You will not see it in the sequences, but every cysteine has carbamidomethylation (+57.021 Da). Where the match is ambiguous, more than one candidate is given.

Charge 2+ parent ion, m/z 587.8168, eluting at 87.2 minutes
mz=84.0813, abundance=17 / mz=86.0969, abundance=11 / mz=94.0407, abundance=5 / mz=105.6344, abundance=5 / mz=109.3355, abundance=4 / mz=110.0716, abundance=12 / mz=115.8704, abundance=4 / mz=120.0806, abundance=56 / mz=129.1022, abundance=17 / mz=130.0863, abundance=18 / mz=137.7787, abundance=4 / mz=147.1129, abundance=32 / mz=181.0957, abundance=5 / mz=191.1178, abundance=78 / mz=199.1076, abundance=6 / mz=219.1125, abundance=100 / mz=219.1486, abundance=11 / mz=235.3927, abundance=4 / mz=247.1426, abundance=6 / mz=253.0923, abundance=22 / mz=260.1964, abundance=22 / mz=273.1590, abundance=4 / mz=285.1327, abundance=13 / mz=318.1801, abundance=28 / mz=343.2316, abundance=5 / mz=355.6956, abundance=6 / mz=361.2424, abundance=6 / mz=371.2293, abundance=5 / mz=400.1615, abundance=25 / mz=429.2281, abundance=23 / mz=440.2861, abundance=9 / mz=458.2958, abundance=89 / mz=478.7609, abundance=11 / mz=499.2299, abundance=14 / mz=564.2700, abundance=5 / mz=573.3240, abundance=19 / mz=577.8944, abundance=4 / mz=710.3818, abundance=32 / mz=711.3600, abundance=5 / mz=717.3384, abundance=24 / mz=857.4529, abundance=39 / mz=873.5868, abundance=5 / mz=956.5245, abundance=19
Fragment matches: y1 +K at 147.1129; y2 +L at 260.1964; y3 +T at 361.2424; y4 +P at 458.2958; y5 +D at 573.3240; y6 +H at 710.3818; y6++ at 355.6956; y7 +F at 857.4529; y7++ at 429.2281; y8 +V at 956.5245; y8++ at 478.7609; b2 +AF at 219.1125; b3 +V at 318.1801; b6 +FHD at 717.3384; y1-H2O at 129.1022; y1-NH3 at 130.0863; y3-H2O at 343.2316; y4-H2O at 440.2861; a2 at 191.1178; internal PT-H2O at 181.0957; internal PT at 199.1076; internal FV-CO at 219.1486; internal FV at 247.1426; internal HD at 253.0923; internal FH at 285.1327; internal FHD at 400.1615; internal VFHD at 499.2299; immonium K-NH3 at 84.0813; immonium L/I at 86.0969; immonium H at 110.0716; immonium F at 120.0806
Peptide call: AFVFHDPTLK, 0.99
PTMs: none; Theoretical neutral mass: 1173.6182 Da; Precursor mass error: +0.7 ppm; Protein's organism: Trypanosoma cruzi; Measured neutral mass: 1173.619 Da; Order not shown by the fragments: A1-F2

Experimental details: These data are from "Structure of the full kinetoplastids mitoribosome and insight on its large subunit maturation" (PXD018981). The study's record names Leishmania tarentolae and Trypanosoma cruzi cruzi. The sample was digested using trypsin. Source instrument: Q Exactive.